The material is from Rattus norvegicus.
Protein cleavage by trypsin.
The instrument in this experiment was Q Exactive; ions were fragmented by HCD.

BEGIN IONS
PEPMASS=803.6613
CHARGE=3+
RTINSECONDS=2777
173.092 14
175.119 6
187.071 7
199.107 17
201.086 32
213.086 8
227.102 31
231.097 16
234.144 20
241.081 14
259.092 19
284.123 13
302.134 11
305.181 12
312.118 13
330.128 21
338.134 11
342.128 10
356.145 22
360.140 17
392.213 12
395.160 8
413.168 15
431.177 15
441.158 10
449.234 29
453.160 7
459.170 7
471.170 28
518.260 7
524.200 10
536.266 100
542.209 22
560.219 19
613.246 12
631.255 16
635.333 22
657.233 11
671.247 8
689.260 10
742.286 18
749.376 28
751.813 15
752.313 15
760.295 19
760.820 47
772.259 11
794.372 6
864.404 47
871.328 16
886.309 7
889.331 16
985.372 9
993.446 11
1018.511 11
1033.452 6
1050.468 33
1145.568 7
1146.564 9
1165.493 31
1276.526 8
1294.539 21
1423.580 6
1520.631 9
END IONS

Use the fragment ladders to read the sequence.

Since the precursor at m/z 803.6613 has charge 3+, its neutral mass is 2407.962 Da.

y ladder as read from the C-terminus, with water plus a proton (19.018) as the base:
y2 234.144: +215.126 = perhaps K + S (order unknown)
y3 305.181: +71.037 = A
y4 392.213: +87.032 = S
y5 449.234: +57.021 = G
y6 536.266: +87.032 = S
y7 635.333: +99.067 = V
y8 749.376: +114.043 = N
y9 864.404: +115.028 = D
y10 993.446: +129.042 = E
y11 1050.468: +57.022 = G
y12 1165.493: +115.025 = D
y13 1294.539: +129.046 = E
y14 1423.580: +129.041 = E
y15 1520.631: +97.051 = P
Difference between MH+ and the last y ion: 888.34 = a gap (residues unknown)

b ions: N-terminus first, starting mass one proton (1.007):
b2 201.086: +200.079 = perhaps A + E, or C + P (order unknown)
b3 302.134: +101.048 = T
b4 431.177: +129.043 = E
b5 560.219: +129.042 = E
b6 631.255: +71.036 = A
b7 760.295: +129.040 = E

Joining the ladders at b 760.295 and y 1520.631: 129.05 = E

From these steps alone: [200.079]TEEAEEPEEDGEDNVSGSA[215.126].

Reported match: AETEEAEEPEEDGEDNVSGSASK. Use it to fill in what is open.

- AE: calculated 200.080, observed 200.079
- SK: calculated 215.127, observed 215.126
Peptide mass: 2407.962 Da (calculated).

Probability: 0.99
Interpreted peaks:
y2: 234.144
y3: 305.181
y4: 392.213
y5: 449.234
y6: 536.266
y7: 635.333
y8: 749.376
y9: 864.404
y10: 993.446
y11: 1050.468
y12: 1165.493
y13: 1294.539
y14: 1423.580
y15: 1520.631
y15^2: 760.820
b2: 201.086
b3: 302.134
b4: 431.177
b5: 560.219
b6: 631.255
b7: 760.295
y6-H2O: 518.260
y13-H2O: 1276.526
y15-H2O^2: 751.813
y15-NH3^2: 752.313
b3-H2O: 284.123
b4-H2O: 413.168
b5-H2O: 542.209
b6-H2O: 613.246
b7-H2O: 742.286
b8-H2O: 871.328
a2: 173.092
internal-GE: 187.071
internal-EP-CO: 199.107
internal-ET-H2O: 213.086
internal-EP: 227.102
internal-ET: 231.097
internal-EE-H2O: 241.081
internal-EE: 259.092
internal-EEA-H2O: 312.118
internal-EEA: 330.128
internal-EEP-H2O: 338.134
internal-ETE-H2O: 342.128
internal-EEP: 356.145
internal-ETE: 360.140
internal-EEAE: 459.170
internal-PEED: 471.170
internal-PEEDGE: 657.233